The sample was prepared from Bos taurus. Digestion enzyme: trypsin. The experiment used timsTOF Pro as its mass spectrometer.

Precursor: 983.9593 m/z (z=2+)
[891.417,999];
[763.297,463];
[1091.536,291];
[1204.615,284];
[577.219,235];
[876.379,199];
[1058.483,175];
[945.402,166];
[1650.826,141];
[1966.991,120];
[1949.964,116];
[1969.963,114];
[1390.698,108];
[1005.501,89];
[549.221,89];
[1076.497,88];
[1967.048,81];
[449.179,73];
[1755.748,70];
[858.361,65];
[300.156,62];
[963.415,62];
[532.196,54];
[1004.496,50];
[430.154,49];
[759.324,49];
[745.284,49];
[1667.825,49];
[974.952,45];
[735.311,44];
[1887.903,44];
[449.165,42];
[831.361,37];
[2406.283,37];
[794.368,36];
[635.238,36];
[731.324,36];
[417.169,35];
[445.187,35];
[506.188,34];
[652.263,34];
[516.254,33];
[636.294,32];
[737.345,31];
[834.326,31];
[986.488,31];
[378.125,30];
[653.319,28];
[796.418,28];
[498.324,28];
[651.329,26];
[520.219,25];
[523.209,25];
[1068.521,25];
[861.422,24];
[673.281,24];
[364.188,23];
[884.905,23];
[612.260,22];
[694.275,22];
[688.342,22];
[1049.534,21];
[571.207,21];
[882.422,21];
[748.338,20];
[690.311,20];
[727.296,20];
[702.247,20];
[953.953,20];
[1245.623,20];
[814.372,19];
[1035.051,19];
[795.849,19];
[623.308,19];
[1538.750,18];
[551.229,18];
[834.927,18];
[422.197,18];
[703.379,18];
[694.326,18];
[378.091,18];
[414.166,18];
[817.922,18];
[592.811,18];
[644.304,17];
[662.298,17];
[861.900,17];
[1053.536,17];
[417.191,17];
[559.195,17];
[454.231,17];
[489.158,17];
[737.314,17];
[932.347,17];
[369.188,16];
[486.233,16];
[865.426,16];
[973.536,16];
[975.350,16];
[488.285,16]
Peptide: DAQDFWISLPGTLC[+57.0215]SEK
Estimated confidence: confident
Mods: carbamidomethylation on C14
Calculated mass: 1965.9142 Da
Intensity explained: 59%
Bond coverage: 10 of 16
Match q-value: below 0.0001
Stretches of unproven order: D1-D4, C14-K17
Labelled peaks: 523.209 y(4)+; 636.294 y(5)+; 737.345 y(6)+; 794.368 y(7)+; 891.417 y(8)+; 1004.496 y(9)+; 1091.536 y(10)+; 1204.615 y(11)+; 1390.698 y(12)+; 430.154 b(4)+; 577.219 b(5)+; 763.297 b(6)+; 876.379 b(7)+; 963.415 b(8)+; 1076.497 b(9)+; 506.188 y(4)-NH3+; 986.488 y(9)-H2O+; 882.422 y(15)-NH3++; 745.284 b(6)-H2O+; 858.361 b(7)-H2O+; 945.402 b(8)-H2O+; 1058.483 b(9)-H2O+; 974.952 p-H2O++; 449.179 internal DFW